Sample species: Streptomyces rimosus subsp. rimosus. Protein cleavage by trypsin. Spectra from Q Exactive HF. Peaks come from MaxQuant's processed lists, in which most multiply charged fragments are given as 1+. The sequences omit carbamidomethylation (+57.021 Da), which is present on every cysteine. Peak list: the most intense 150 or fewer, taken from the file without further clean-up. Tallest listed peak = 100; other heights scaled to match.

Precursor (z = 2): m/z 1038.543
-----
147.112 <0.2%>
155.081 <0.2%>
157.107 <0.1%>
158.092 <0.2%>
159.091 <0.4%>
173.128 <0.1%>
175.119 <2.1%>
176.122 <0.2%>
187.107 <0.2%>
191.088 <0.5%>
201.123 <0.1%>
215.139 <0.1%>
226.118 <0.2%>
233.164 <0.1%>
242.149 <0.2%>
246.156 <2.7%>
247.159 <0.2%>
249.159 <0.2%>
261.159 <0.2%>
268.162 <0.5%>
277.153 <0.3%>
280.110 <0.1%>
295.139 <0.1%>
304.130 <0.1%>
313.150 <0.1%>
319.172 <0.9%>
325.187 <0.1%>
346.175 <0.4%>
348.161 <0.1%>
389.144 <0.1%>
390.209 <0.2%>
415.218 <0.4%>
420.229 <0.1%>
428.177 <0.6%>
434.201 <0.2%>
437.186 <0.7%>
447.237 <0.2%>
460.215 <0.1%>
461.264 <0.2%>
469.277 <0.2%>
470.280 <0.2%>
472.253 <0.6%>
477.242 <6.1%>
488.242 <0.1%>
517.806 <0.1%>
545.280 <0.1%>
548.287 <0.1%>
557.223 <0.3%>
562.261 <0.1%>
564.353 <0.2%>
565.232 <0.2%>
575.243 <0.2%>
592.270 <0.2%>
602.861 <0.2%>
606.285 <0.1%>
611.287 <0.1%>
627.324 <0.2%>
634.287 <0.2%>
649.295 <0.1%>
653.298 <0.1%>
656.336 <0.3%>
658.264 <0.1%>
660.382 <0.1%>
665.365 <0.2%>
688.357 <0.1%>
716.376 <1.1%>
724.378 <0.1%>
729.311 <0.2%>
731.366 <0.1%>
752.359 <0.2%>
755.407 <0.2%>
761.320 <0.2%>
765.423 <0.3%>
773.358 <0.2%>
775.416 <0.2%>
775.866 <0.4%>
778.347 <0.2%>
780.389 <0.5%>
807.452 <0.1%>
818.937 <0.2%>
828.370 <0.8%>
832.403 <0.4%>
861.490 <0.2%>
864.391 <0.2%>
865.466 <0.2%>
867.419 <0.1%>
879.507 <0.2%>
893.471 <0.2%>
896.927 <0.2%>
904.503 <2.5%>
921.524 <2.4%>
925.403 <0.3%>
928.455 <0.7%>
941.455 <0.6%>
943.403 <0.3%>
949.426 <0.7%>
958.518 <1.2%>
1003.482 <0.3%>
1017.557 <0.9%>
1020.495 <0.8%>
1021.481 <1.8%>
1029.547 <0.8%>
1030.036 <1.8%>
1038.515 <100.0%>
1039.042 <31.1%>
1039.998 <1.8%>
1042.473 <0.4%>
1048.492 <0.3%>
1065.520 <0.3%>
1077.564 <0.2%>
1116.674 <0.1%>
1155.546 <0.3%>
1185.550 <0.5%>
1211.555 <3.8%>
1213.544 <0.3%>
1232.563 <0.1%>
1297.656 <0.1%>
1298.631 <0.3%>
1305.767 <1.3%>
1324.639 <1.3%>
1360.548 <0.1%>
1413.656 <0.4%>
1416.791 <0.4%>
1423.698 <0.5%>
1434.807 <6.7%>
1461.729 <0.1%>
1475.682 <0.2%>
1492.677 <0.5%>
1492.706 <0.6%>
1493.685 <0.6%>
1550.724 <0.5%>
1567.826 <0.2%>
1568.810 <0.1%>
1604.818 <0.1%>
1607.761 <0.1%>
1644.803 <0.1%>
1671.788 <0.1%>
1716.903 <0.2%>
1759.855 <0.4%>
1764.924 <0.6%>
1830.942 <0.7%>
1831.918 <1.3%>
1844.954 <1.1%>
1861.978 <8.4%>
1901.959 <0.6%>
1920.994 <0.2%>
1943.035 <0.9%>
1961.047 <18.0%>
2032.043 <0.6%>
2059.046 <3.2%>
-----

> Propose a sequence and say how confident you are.
1. DVPGASDETAVLPPVRPEAR [99%]

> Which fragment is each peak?
1961.05: y19 | 1861.98: y18 | 1434.81: y13 | 246.16: y2 | 904.50: y8-NH3 | 921.52: y8 | 175.12: y1 | 1030.04: p-NH3 2+ | 1305.77: y12 | 1844.95: y18-NH3 | 1943.04: y19-H2O | 1830.94: b18 | 1764.92: y17 | 428.18: internal PGASD | 472.25: y4 | 1901.96: b19 | 1042.47: b11 | 1416.79: y13-H2O | 557.22: internal PGASDE | 1155.55: b12 | 943.40: b10 | 158.09: y1-NH3 | 176.12: y1 M+1 | 226.12: internal PGA | 775.42: y14 2+ | 247.16: y2 M+1 | 818.94: y15 2+ | 187.11: a2 | 602.86: y11 2+ | 155.08: internal PG | 807.45: y7-NH3 | 157.11: y1-H2O | 1604.82: b16 | 313.15: internal PGAS | 325.19: internal VPGA

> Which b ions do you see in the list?
b10, b11, b12, b16, b18 and b19.

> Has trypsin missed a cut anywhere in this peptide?
Zero missed sites.